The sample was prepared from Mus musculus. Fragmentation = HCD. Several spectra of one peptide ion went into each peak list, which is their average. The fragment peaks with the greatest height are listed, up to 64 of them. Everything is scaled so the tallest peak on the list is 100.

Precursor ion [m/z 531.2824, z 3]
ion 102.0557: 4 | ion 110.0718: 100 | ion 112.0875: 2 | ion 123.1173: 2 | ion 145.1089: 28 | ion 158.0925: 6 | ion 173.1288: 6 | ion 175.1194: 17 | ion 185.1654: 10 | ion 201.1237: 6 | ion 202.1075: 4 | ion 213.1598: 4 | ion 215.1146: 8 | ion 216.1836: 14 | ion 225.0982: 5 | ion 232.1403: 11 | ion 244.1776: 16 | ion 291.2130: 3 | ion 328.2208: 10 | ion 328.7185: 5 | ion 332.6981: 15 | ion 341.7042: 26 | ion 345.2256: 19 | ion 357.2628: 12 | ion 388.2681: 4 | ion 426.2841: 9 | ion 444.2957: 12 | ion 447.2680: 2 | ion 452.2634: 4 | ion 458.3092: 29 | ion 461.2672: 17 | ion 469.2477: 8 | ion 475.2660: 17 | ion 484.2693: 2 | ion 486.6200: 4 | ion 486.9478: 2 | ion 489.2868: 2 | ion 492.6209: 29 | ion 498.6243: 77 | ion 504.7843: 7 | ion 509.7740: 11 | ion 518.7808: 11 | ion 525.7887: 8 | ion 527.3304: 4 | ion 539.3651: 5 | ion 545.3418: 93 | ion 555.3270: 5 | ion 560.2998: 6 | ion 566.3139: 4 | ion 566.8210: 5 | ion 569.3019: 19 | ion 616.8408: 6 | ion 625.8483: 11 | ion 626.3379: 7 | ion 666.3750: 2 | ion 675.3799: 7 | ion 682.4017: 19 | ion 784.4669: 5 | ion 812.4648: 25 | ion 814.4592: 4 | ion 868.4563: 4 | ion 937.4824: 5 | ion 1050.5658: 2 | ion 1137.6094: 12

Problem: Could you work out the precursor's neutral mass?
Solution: Neutral mass = 3 × (m/z − 1.00728) = 1590.825 Da.

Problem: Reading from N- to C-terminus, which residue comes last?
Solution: Arginine, i.e. R.

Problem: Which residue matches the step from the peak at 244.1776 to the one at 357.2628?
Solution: Gap 113.0852: leucine or isoleucine (L/I), residue mass 113.0841.

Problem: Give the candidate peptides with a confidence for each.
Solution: (itraq4)-VISLS(ph)GEHSIIGR (prob. 0.99)

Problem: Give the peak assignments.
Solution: H immonium = 110.0718, y5 = 545.3418, prec-98^3 = 498.6243, y4 = 458.3092, tag ion = 145.1089, y6^2 = 341.7042, b7-98 = 812.4648, y6 = 682.4017, y3 = 345.2256, y11-98^2 = 569.3019, b8-98^2 = 475.2660, y1 = 175.1194, b1 = 244.1776, y6-18^2 = 332.6981, a1 = 216.1836, b3 = 444.2957, y11-98 = 1137.6094, b2 = 357.2628, b9-98^2 = 518.7808, y2 = 232.1403, y12-98^2 = 625.8483, b3-18 = 426.2841, y9-98^2 = 469.2477, y2-17 = 215.1146, y10-98^2 = 525.7887, y1-17 = 158.0925, internal IS-28 = 173.1288, internal IS = 201.1237, b4-18 = 539.3651, internal HS = 225.0982, y9-98 = 937.4824, y5-18 = 527.3304, E immonium = 102.0557, y10-98 = 1050.5658, R-17 immonium = 112.0875

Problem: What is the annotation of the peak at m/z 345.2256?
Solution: m/z 345.2256 is assigned as y3, that is, the last 3 residues (IGR), charge 1+.

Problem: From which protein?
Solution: Superoxide dismutase [Cu-Zn] (Sod1, P08228), residues 104 to 116.

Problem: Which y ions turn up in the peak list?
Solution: y1, y2, y3, y4, y5 and y6.

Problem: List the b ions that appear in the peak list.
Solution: b1, b2 and b3.